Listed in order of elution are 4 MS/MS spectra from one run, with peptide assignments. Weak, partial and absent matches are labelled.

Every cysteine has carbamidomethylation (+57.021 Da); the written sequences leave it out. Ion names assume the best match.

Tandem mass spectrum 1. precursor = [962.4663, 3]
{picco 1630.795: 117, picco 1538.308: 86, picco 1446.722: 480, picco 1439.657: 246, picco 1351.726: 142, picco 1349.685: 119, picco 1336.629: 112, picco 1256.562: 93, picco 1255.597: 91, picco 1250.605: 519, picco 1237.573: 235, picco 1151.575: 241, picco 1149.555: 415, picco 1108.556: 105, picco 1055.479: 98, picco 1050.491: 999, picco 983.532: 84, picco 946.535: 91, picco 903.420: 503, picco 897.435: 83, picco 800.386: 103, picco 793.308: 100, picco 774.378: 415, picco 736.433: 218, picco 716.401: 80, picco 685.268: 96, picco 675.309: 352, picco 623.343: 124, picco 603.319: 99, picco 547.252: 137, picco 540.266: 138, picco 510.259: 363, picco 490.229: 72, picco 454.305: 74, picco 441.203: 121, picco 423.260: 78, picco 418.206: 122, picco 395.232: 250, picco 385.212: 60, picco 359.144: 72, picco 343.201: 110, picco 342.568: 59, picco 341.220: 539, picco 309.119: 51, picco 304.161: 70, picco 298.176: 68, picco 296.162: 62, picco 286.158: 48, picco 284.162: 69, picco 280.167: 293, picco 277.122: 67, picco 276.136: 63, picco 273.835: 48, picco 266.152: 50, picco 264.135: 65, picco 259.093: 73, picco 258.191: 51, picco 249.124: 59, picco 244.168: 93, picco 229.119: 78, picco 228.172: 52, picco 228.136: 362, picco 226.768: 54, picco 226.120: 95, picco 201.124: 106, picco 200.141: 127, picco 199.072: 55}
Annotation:
304.161  y2+
418.206  y3+
547.252  y4+
675.309  y5+
774.378  y6+
903.420  y7+
1050.491  y8+
1149.555  y9+
1250.605  y10+
1349.685  y11+
1446.722  y12+
1630.795  y14+
228.172  b2+
343.201  b3+
286.158  b5++
800.386  b7+
897.435  b8+
1439.657  b13+
1237.573  b11-H2O+
200.141  VQ-CO internal
201.124  VT internal
228.136  VQ internal
229.119  DI internal
249.124  FE-CO internal
266.152  SPV-H2O internal
277.122  FE internal
280.167  PVT-H2O internal
284.162  SPV internal
296.162  PPT internal
298.176  PVT internal
385.212  SPVT internal
Putative peptide: VKDIN(+0.98)DNPPTCPSPVTVFEVQENER (0.50); alternatively VKDINDN(+0.98)PPTCPSPVTVFEVQENER (0.45)
Protein's organism: Homo sapiens

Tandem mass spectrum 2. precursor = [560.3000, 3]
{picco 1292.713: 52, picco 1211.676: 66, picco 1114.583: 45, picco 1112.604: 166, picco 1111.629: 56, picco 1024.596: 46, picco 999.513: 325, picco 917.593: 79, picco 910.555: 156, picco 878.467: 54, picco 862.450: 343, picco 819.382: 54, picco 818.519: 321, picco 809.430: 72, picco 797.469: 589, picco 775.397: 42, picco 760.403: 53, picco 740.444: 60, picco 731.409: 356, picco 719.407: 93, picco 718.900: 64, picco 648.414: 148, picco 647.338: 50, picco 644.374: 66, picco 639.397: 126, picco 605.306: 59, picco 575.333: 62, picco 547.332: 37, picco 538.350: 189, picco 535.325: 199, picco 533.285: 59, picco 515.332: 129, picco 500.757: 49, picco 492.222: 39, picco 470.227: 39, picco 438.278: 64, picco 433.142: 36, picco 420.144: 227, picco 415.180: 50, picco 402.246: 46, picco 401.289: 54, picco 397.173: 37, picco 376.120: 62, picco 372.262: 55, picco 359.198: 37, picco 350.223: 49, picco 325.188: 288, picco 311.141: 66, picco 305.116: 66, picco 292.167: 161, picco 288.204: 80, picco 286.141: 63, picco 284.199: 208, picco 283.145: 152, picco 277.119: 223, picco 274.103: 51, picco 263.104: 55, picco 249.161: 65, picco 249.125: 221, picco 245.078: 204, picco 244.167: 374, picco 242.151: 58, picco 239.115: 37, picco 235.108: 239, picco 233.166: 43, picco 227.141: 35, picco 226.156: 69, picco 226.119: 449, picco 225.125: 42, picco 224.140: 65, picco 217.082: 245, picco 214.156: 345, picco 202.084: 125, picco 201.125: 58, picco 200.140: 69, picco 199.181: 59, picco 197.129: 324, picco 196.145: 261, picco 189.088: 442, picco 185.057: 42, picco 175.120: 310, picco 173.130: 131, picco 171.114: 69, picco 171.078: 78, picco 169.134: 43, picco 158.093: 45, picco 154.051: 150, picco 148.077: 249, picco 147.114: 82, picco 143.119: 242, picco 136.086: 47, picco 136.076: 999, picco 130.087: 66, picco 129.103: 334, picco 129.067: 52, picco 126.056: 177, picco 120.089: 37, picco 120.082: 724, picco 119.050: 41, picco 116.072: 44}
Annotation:
175.120  y1+
402.246  y3+
515.332  y4+
644.374  y5+
731.409  y6+
862.450  y7+
999.513  y8+
1112.604  y9+
1211.676  y10+
718.900  y12++
242.151  b2+
158.093  y1-NH3+
224.140  b2-H2O+
225.125  b2-NH3+
214.156  a2+
719.407  y12++ isotope
Putative peptide: QLPQVLHMSELLNR as its M+1 isotope (0.75); alternatively QLPQ(+0.98)VLHMSELLNR (0.10)
Protein's organism: Homo sapiens

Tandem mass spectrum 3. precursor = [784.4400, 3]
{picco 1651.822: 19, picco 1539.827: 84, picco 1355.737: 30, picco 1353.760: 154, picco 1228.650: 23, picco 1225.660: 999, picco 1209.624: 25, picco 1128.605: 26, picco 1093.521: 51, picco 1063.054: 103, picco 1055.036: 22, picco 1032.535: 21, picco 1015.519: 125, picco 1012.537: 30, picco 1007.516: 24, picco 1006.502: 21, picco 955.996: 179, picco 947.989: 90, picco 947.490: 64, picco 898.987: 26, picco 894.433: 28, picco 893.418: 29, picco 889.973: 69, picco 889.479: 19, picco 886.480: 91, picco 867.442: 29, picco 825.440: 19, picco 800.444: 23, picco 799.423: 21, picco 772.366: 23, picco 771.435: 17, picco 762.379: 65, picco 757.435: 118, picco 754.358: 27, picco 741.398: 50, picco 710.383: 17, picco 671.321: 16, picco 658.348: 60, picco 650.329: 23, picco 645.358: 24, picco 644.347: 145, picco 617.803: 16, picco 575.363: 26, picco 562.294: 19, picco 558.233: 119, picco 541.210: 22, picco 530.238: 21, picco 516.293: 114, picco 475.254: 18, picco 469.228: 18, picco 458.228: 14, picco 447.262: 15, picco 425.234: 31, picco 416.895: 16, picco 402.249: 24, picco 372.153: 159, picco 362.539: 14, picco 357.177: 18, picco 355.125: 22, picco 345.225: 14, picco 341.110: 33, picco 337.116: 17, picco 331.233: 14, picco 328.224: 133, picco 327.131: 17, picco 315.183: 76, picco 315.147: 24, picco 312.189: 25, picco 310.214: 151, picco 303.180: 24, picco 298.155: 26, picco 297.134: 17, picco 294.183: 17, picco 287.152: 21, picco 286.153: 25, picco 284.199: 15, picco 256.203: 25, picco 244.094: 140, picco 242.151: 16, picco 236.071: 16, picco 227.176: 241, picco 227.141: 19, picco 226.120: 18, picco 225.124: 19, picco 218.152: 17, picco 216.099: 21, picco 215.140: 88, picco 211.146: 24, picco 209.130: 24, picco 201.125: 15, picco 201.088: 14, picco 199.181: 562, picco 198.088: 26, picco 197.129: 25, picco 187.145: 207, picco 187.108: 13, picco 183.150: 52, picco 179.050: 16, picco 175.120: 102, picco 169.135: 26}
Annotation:
175.120  y1+
303.180  y2+
402.249  y3+
516.293  y4+
644.347  y5+
757.435  y6+
886.480  y7+
1015.519  y8+
1128.605  y9+
1225.660  y10+
1353.760  y11+
1539.827  y12+
955.996  y15++
1012.537  y16++
1063.054  y17++
227.176  b2+
328.224  b3+
286.153  y2-NH3+
825.440  y13-H2O++
889.973  y14-H2O++
947.490  y15-NH3++
310.214  b3-H2O+
199.181  a2+
183.150  PI-CO internal
187.145  IT-CO internal
197.129  IT-H2O internal
211.146  PI internal
215.140  IT internal
216.099  NQ(+0.98)-CO internal
242.151  LQ internal
244.094  NQ(+0.98) internal
287.152  QW-CO internal
315.147  QW internal
315.183  WK internal
357.177  INQ(+0.98) internal
372.153  NQ(+0.98)Q internal
458.228  TINQ(+0.98) internal
558.233  NQ(+0.98)QW internal
947.989  y15-NH3++ isotope
Putative peptide: LITINQ(+0.98)QWKPIEELQNVQR (0.35); alternatively LITINQQ(+0.98)WKPIEELQNVQR (0.30); alternatively LITIN(+0.98)QQWKPIEELQNVQR (0.25)
Protein's organism: Homo sapiens

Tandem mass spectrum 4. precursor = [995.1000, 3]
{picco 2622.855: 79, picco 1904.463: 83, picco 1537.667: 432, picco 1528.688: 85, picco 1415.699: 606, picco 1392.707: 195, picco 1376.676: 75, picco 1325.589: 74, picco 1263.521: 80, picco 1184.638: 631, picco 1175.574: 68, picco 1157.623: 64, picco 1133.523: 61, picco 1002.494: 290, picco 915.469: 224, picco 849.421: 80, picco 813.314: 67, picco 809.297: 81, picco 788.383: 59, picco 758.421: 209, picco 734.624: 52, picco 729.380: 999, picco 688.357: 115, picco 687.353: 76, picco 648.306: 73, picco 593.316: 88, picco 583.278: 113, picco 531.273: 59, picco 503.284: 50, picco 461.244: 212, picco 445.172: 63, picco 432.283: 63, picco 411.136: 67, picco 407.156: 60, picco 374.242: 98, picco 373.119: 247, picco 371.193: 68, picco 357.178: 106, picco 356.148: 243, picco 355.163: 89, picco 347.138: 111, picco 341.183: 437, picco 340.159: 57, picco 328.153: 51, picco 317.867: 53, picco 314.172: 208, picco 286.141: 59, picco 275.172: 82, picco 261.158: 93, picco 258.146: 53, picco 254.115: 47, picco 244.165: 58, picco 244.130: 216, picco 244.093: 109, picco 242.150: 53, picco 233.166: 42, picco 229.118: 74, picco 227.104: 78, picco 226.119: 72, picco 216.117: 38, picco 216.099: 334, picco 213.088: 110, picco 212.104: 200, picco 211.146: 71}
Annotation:
275.172  y2+
374.242  y3+
503.284  y4+
729.380  y6+
915.469  y7+
1002.494  y8+
583.278  y9++
1325.589  y10+
1537.667  y12+
216.099  b2+
347.138  b3+
813.314  b7+
258.146  y2-NH3+
356.148  PEE internal
357.178  EVQ internal
373.119  PDC internal
411.136  CYS internal
809.297  PDCYSW internal
Putative peptide: SQMYSTDYDQ(+0.98)ILPDCYSWPEEVQK (0.70); alternatively SQMYSTDYDQILPDCYSWPEEVQK as its M+1 isotope (0.30)
Protein's organism: Homo sapiens

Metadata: Source organism: Homo sapiens. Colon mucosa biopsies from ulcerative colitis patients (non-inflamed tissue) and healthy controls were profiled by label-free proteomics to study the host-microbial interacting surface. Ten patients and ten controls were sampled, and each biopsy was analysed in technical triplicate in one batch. Biopsies homogenized in sodium deoxycholate buffer, FASP trypsin digestion, ethyl acetate phase inversion cleanup; nanoLC C18 50 cm column, 225 min gradient, Q Exactive Plus positive mode DDA top12, technical triplicates. Recorded for this sample: material: colon mucosa biopsy (sigmoid); clinical group: healthy control; method: nanoLC C18, Q Exactive Plus, positive DDA, label-free. The protease here was trypsin. MS/MS fragmentation: HCD.